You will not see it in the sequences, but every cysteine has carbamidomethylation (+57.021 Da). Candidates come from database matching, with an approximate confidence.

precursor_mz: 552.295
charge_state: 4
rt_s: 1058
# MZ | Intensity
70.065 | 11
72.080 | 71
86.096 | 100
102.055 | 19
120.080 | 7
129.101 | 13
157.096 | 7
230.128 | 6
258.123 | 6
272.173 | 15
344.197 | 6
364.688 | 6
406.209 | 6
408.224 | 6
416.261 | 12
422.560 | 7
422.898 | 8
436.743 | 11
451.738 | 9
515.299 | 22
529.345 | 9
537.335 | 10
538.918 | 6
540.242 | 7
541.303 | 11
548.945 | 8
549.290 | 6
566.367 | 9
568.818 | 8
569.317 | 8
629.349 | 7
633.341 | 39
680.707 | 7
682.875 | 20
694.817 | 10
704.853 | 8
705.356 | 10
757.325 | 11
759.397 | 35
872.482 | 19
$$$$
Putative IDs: {"NVKIETLPCHQEVELAAVR": "tentative, 60%"}
Marked peaks: Imm-L/I = 86.096 | Imm-V = 72.080 | Imm-E = 102.055 | y4 = 416.261 | Imm-P = 70.065 | y12²⁺+i = 705.356 | y5 = 529.345 | y12²⁺ = 704.853

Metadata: Enzyme: trypsin. Note that fragmentation was by CID.